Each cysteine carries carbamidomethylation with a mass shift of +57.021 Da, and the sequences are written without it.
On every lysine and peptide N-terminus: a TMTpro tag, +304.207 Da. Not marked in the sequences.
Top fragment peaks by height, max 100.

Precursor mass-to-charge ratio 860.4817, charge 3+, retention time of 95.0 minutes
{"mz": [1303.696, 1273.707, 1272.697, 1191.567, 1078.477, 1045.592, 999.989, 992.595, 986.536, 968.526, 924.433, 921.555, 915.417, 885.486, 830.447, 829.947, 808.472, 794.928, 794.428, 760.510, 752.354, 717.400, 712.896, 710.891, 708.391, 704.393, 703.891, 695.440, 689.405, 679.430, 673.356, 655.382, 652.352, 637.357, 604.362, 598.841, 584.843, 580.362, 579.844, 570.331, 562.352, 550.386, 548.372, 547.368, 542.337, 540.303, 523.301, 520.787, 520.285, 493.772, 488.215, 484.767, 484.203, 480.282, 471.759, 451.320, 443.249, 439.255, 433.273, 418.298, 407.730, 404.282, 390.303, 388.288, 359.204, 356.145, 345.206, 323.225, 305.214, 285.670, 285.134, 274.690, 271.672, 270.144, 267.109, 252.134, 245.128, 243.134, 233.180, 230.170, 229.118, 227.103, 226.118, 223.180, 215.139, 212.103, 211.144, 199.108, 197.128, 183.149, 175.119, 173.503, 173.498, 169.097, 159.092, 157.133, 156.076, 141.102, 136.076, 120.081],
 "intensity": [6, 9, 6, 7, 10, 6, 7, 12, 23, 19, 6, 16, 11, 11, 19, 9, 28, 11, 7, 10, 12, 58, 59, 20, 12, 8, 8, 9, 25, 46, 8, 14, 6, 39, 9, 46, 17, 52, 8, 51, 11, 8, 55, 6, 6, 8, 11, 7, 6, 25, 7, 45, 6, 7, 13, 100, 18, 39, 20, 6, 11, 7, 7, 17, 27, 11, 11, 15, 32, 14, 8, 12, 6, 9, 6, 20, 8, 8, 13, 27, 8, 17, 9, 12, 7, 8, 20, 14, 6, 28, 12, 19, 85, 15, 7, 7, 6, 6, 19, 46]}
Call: QHFPATPLLDYALEVEK
Assignment confidence: 99%
Elemental formula: C108[13C]14H189N23[15N]4O33; Theoretical neutral mass: 2578.4292 Da; Error: -2.3 ppm; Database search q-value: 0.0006; Protein: ATP-citrate synthase (Acly, P16638); Neutral mass: 2578.423 Da; Residues the ladder does not order: P7-L8
Fragment ions: 120.081 is imm(F), 136.076 is imm(Y), 141.102 is int PA-CO, 169.097 is int PA, 183.149 is int PL-CO, 199.108 is int TP, 211.144 is int PL, 215.139 is int LE-CO, 229.118 is int LD, 243.134 is int LE, 245.128 is int FP, 252.134 is int PAT-H2O, 270.144 is int PAT, 285.134 is int HF, 285.670 is b2^2+, 305.214 is cleaved tag, 359.204 is b3^2+, 407.730 is b4^2+, 433.273 is b1, 439.255 is int PLLD, 443.249 is b5^2+, 451.320 is y1, 480.282 is int PATPL, 484.767 is b6-H2O^2+, 493.772 is b6^2+, 542.337 is a2, 562.352 is y2-H2O, 570.331 is b2, 580.362 is y2, 598.841 is b8^2+, 655.382 is b9^2+, 673.356 is int PLLDYA, 679.430 is y3, 689.405 is a3, 703.891 is b10-H2O^2+, 704.393 is b10-H2O^2+ isotope, 712.896 is b10^2+, 717.400 is b3, 794.428 is b11^2+, 794.928 is b11^2+ isotope, 808.472 is y4, 829.947 is b12^2+, 885.486 is b5, 921.555 is y5, 968.526 is b6-H2O, 986.536 is b6, 992.595 is y6

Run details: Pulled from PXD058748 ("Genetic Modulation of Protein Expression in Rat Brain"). The biological material was derived from Rattus norvegicus. Experimental condition: material: whole brain. Proteins were subjected to digestion with trypsin. Fragmentation was carried out by HCD, with Orbitrap Fusion as the instrument.